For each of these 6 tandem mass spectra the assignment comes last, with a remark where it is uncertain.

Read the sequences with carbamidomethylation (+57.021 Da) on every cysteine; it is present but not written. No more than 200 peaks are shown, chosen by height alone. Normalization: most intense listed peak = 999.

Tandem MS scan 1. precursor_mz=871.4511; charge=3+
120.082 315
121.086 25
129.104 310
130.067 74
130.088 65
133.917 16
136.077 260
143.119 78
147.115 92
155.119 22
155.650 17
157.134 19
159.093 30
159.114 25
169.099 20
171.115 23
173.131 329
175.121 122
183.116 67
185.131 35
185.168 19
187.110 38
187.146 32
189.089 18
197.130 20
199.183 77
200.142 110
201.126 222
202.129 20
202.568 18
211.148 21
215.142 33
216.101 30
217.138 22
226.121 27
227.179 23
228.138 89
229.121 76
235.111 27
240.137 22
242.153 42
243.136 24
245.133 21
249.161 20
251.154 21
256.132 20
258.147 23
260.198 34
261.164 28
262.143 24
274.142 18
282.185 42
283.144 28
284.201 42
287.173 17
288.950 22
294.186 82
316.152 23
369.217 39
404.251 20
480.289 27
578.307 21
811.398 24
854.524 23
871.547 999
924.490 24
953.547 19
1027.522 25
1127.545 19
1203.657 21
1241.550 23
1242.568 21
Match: no confident match

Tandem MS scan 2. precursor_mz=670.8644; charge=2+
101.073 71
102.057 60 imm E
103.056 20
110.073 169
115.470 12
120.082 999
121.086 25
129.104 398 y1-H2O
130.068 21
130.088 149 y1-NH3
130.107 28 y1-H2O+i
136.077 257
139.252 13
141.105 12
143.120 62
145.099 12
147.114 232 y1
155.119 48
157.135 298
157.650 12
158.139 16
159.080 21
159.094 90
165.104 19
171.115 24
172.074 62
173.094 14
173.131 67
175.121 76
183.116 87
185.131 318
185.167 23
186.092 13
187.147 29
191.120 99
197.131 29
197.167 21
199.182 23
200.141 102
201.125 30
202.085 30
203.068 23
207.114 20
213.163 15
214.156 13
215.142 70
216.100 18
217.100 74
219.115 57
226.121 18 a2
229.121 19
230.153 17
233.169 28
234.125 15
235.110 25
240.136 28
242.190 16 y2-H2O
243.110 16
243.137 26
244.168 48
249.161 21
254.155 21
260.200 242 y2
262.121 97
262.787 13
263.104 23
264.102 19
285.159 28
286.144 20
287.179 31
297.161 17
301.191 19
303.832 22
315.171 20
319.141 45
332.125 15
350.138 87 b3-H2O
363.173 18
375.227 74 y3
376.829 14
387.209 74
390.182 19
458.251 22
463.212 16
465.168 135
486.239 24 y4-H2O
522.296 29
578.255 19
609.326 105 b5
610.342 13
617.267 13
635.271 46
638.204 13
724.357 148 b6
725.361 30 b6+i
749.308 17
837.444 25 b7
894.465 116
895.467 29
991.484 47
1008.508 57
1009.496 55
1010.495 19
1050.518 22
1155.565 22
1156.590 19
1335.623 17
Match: [Acetyl]-PNNKIN[Deamidated]IEN[Deamidated]IK
Match confidence: toss-up
Other contenders: [Acetyl]-PNN[Deamidated]KINIEN[Deamidated]IK - long shot; [Acetyl]-PN[Deamidated]NKINIEN[Deamidated]IK - long shot
Positional isomers that this scan does not fully resolve.

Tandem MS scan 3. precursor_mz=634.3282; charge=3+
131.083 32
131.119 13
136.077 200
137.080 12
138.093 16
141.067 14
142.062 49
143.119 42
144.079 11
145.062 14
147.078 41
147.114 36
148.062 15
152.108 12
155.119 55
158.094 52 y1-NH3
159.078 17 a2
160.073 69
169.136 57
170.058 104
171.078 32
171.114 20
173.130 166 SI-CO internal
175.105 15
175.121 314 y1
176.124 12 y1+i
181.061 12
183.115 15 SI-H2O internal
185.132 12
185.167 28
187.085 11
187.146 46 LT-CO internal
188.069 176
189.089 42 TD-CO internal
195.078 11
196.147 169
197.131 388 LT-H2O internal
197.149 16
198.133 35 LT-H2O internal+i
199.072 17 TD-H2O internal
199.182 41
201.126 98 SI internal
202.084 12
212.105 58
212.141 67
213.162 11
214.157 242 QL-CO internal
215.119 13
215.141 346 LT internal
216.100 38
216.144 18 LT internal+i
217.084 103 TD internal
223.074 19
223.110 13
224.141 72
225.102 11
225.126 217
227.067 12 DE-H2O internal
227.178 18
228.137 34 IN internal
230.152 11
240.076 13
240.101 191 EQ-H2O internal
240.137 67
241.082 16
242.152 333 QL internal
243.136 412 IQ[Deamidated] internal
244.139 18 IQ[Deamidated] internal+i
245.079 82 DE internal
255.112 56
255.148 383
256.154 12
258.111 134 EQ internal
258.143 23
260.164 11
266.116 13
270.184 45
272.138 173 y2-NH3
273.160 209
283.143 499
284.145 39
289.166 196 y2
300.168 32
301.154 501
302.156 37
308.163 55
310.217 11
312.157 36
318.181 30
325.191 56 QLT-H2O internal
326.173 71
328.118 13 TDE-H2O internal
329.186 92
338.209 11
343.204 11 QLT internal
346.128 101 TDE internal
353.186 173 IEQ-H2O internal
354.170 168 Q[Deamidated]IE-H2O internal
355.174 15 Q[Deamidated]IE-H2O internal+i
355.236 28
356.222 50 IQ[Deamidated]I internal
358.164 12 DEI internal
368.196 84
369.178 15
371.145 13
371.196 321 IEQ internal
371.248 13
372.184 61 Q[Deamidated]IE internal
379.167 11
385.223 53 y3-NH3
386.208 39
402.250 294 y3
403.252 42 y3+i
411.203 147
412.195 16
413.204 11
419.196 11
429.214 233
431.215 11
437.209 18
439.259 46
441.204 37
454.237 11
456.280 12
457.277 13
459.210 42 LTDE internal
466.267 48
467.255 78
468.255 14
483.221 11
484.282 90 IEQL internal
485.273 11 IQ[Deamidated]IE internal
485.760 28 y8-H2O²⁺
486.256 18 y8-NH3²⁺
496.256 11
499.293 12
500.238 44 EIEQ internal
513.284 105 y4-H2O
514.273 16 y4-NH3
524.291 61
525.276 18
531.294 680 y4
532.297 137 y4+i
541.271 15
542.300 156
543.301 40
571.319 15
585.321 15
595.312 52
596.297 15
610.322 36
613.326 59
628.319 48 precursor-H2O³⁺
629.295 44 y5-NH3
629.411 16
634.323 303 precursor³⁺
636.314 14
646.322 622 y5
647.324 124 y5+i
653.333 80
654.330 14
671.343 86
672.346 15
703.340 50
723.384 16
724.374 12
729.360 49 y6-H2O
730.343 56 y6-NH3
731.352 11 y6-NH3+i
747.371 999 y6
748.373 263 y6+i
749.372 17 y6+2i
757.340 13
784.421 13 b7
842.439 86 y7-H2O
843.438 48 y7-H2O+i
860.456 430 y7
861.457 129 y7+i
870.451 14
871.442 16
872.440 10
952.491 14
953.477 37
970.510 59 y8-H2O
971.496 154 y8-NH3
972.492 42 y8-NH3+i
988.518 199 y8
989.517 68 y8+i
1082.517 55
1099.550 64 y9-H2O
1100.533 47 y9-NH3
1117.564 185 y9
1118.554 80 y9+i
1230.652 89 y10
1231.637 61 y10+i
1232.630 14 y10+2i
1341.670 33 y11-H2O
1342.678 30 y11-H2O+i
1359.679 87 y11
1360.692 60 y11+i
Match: [Acetyl]-GSIQ[Deamidated]IEIEQLTDEINR
Match confidence: very likely

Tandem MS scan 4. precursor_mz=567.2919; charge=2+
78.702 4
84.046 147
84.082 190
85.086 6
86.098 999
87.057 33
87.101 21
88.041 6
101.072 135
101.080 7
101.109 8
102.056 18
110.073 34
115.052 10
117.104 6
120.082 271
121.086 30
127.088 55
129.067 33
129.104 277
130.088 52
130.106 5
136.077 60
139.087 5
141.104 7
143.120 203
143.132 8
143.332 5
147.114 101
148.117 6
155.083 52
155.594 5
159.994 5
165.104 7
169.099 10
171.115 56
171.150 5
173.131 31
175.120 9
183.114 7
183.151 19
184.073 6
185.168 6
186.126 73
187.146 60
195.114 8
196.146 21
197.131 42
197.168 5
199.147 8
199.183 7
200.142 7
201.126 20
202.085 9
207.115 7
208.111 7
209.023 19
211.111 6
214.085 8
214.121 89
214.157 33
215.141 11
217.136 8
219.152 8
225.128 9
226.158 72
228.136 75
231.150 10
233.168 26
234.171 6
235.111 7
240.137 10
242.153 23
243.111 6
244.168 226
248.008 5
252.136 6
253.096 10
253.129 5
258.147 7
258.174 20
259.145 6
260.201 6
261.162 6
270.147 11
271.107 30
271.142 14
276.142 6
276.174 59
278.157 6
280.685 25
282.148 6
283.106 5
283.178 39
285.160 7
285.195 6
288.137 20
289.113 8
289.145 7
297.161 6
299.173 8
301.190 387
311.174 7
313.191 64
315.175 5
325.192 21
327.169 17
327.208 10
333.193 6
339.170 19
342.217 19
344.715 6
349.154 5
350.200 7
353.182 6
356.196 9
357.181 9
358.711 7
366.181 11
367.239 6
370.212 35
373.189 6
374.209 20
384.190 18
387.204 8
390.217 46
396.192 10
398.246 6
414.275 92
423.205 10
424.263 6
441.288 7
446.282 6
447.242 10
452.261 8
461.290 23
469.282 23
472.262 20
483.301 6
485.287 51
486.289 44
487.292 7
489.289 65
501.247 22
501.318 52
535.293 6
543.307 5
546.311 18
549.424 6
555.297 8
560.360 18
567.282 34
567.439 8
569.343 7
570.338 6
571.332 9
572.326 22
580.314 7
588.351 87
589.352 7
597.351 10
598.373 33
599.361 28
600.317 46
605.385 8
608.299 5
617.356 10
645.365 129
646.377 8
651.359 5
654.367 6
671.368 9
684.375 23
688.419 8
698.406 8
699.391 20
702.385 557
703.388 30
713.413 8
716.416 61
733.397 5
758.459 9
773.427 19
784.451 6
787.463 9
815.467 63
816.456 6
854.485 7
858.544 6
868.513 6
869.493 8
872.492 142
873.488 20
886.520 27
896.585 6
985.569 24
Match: no confident match

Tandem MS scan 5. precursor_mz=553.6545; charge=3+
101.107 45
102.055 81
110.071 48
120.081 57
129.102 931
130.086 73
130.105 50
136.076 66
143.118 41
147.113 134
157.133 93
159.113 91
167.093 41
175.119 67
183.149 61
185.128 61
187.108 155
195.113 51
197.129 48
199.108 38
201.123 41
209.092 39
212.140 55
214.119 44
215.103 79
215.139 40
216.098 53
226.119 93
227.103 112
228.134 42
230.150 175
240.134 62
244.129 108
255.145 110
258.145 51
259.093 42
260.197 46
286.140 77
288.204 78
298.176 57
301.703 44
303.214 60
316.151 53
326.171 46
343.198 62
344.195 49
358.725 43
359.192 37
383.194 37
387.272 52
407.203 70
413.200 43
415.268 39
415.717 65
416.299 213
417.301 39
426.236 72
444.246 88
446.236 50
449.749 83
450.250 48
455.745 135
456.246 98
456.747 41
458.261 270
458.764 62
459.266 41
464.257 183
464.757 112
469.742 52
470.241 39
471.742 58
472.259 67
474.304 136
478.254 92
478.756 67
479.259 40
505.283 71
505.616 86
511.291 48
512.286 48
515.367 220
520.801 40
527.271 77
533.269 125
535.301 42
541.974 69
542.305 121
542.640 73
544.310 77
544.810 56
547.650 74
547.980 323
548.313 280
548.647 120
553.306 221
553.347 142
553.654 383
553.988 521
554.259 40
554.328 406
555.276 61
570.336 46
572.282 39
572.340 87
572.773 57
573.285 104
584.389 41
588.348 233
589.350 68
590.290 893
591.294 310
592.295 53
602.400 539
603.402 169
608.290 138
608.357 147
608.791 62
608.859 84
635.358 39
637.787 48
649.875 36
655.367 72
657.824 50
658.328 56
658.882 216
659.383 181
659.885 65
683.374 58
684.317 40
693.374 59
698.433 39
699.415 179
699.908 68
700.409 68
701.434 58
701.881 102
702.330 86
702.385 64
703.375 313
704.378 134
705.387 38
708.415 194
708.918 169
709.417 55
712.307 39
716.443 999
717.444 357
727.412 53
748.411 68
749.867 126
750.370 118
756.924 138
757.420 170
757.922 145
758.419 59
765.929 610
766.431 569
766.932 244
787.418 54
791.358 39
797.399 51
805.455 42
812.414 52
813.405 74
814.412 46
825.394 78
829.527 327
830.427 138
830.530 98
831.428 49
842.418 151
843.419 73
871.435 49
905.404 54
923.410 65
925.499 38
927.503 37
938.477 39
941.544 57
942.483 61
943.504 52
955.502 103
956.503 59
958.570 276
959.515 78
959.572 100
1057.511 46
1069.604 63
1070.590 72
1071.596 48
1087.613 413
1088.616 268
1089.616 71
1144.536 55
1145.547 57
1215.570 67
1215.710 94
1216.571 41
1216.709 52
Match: unassigned

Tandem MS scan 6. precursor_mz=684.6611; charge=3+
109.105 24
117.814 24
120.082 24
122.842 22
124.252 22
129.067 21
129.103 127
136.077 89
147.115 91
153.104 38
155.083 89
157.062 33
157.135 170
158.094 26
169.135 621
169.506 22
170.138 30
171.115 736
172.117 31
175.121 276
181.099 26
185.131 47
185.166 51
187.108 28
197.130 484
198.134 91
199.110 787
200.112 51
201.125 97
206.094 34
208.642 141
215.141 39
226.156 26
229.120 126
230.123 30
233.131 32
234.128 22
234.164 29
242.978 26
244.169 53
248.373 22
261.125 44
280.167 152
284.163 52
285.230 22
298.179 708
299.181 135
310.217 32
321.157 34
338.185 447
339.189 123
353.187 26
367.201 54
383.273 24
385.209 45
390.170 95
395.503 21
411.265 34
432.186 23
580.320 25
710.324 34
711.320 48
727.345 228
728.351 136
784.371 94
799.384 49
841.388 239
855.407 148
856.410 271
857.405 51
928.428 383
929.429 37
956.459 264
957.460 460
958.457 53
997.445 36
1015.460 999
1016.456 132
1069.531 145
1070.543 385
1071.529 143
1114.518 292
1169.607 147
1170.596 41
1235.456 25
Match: not identified

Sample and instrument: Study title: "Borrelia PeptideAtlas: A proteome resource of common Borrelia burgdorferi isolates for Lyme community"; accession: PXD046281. Organism: Borreliella burgdorferi. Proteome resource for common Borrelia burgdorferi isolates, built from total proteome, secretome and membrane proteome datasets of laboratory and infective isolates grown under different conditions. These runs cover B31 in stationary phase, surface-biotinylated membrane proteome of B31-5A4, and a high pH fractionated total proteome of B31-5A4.